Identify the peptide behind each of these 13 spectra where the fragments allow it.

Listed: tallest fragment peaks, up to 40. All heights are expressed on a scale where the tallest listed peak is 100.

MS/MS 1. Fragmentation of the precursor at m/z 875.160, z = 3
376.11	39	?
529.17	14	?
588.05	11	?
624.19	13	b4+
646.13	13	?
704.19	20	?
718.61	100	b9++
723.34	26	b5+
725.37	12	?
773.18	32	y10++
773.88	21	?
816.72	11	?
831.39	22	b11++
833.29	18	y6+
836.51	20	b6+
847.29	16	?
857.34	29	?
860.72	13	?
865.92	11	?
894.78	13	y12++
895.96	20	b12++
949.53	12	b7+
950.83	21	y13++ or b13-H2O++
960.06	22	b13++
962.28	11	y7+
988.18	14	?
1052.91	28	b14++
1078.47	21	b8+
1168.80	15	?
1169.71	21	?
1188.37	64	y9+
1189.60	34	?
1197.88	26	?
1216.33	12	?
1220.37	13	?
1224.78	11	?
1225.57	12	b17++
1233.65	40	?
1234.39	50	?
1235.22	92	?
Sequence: (+229.16)-GE(-18.01)ILVIIEK(+229.16)PEEQWWSAR
Estimated confidence: fair

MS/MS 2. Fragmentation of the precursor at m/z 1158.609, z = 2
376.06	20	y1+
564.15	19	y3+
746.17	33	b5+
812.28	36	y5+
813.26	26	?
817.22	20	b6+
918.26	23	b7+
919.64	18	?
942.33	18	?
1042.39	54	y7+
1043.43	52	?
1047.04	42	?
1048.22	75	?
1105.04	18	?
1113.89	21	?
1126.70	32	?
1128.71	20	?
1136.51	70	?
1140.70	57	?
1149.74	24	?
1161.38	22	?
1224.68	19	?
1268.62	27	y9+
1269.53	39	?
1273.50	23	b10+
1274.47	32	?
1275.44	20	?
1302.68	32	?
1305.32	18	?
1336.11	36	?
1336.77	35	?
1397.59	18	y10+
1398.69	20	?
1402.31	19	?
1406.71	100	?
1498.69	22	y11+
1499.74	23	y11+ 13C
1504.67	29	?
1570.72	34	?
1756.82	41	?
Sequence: (+229.16)-NSEGEATELITETFTSK(+229.16) via the M+1 peak
Estimated confidence: firm
Bonds covered: 8 of 16

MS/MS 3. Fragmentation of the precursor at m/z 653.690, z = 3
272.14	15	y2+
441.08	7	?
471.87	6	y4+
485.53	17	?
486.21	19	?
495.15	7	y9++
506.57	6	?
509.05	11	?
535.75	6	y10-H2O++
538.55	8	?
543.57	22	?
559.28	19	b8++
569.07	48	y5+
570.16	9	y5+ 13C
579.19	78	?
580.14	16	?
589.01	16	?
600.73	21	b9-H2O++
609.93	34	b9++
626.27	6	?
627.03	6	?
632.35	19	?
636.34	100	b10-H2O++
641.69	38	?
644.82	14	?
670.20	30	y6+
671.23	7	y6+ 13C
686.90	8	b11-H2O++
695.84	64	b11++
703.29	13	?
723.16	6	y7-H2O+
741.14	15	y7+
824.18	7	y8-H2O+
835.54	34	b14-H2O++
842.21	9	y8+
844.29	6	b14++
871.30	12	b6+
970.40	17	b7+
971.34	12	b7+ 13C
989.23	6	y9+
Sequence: (+229.16)-LAWVGDVFTATPAEPR
Estimated confidence: firm
Bonds covered: 8 of 15

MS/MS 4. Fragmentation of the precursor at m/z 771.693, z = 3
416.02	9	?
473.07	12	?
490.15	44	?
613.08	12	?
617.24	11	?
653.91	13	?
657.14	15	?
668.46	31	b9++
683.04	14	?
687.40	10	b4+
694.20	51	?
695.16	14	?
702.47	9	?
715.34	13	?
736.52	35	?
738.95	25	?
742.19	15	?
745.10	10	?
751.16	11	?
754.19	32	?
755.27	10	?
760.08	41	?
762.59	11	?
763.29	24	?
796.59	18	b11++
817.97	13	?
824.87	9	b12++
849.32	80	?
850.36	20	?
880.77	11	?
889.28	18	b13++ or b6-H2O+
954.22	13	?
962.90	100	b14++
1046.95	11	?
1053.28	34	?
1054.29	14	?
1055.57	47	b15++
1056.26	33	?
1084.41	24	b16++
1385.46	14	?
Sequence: (+229.16)-NQSQGYNQWQQGQFWGQ
Estimated confidence: tentative

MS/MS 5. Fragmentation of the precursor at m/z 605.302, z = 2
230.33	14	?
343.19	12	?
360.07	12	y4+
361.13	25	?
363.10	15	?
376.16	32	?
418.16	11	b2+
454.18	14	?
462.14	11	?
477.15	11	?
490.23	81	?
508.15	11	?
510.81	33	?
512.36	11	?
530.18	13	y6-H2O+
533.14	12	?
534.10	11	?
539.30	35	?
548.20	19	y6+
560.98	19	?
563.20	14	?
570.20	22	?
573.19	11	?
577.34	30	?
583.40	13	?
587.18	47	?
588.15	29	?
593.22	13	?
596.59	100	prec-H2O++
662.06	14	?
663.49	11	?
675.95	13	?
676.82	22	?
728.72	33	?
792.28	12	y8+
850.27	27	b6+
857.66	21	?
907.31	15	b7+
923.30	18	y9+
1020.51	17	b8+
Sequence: (+229.16)-GMPFGMGLGN
Estimated confidence: firm
Bonds covered: 6 of 9

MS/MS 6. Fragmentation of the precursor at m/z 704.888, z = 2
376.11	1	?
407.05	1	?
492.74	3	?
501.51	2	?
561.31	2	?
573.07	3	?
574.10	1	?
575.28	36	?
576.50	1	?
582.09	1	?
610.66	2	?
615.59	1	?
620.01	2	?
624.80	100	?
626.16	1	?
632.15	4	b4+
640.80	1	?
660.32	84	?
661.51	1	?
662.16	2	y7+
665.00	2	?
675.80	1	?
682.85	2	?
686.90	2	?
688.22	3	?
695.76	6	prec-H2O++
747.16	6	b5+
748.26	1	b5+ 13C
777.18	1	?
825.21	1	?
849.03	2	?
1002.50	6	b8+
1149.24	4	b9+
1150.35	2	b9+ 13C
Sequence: (+229.16)-AFLADPSAFVAA
Estimated confidence: good
Bonds covered: 4 of 11

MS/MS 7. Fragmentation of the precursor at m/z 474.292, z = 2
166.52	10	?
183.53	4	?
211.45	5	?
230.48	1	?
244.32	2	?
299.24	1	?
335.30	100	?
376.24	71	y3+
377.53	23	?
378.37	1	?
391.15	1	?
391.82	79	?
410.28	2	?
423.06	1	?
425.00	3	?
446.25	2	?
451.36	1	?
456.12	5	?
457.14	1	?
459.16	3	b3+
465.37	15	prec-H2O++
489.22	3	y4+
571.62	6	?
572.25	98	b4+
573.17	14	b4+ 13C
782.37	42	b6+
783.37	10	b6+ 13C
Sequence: (+229.16)-SAALPIF
Estimated confidence: good
Bonds covered: 3 of 6

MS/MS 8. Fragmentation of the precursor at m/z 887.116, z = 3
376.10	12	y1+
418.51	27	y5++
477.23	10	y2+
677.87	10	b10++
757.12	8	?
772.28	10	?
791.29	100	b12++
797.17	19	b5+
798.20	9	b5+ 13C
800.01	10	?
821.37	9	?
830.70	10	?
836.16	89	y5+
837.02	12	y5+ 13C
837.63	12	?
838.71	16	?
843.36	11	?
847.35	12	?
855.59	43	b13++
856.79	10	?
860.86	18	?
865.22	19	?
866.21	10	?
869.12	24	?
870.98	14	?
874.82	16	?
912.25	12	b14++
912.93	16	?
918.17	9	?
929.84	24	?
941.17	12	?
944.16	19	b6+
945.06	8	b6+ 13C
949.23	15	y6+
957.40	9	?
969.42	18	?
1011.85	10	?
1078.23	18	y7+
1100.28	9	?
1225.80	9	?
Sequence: (+229.16)-EYFGAFGE(-18.01)IENIELPM(+15.99)DTK(+229.16)
Estimated confidence: speculative
Other possibilities: (+229.16)-EYFGAFGEIE(-18.01)NIELPM(+15.99)DTK(+229.16) (speculative); (+229.16)-E(-18.01)YFGAFGEIENIELPM(+15.99)DTK(+229.16) (speculative)

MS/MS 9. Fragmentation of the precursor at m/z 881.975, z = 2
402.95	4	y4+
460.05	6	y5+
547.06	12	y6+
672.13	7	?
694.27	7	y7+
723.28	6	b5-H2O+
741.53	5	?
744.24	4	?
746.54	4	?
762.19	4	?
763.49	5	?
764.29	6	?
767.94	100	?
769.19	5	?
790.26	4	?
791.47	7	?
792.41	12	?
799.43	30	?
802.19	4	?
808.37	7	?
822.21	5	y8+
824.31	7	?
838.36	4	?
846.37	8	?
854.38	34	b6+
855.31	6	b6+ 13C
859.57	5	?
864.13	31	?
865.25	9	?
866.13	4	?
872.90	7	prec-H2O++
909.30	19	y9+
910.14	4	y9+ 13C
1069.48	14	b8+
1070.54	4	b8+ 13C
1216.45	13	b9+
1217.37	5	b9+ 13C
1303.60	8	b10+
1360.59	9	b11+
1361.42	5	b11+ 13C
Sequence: (+229.16)-LGDLLISQFSGPSAE
Estimated confidence: firm
Bonds covered: 6 of 14

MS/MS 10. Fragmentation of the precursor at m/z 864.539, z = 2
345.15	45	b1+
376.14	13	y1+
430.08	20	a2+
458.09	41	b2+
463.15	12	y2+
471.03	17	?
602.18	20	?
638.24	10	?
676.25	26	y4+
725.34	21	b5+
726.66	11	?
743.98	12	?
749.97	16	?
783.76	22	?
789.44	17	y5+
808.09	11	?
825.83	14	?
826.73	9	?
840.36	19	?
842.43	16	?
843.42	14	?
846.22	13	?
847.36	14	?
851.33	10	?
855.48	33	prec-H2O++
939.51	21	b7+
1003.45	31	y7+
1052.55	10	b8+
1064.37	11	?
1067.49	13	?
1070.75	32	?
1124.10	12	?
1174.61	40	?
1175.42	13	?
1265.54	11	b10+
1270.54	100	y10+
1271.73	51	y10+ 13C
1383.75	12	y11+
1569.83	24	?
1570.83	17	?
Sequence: (+229.16)-N(+0.98)IPGITLLNVSK(+229.16)
Estimated confidence: firm
Bonds covered: 7 of 11

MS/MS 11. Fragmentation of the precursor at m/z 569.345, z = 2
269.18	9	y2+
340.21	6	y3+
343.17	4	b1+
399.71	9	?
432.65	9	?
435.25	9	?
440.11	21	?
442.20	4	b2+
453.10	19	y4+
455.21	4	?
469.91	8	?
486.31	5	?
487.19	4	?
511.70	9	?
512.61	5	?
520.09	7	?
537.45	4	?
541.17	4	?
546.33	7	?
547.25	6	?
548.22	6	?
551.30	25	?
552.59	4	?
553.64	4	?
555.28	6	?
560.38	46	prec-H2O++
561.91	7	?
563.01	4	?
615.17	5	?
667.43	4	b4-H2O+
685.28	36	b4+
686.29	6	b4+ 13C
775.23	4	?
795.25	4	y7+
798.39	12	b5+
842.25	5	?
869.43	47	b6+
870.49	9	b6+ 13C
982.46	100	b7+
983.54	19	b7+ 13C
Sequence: (+229.16)-IVQDLALH
Estimated confidence: firm
Bonds covered: 6 of 7

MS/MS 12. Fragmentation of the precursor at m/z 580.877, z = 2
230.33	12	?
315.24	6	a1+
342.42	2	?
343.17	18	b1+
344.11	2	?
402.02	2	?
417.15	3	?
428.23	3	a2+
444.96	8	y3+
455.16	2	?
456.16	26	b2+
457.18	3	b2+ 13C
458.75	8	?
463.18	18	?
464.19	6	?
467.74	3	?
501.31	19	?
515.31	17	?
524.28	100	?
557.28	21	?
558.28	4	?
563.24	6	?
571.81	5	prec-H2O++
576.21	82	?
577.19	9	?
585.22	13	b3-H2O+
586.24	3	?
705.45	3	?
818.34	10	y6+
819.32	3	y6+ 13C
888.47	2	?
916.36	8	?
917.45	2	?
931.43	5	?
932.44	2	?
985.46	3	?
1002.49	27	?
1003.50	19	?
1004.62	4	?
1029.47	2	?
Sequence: (+229.16)-IIFLRNR
Estimated confidence: fair

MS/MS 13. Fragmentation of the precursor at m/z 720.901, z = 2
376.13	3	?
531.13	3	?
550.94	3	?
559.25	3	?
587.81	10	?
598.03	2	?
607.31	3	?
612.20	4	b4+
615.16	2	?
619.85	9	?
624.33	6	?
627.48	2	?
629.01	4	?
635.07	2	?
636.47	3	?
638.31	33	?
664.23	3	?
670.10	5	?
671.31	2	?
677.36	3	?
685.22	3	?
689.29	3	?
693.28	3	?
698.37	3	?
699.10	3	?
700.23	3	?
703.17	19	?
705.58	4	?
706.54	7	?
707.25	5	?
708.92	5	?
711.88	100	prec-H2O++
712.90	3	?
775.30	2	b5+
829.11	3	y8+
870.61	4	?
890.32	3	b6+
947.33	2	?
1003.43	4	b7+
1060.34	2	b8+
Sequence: (+229.16)-VIAVYDLGGGTF
Estimated confidence: tentative

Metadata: Source species: Homo sapiens. Sample conditions: strain: WM3918; material: melanoma cells; genotype: CRKL overexpression; extract: anti-V5 immunoprecipitation; multiplexed groups: V5-tagged CRKL bait (6 replicates) and untagged CRKL control (5 replicates). Proteolysis was carried out with trypsin. Spectra from Orbitrap Fusion Lumos, fragmentation method CID. MS2 resolution: low (0.5 m/z tolerance).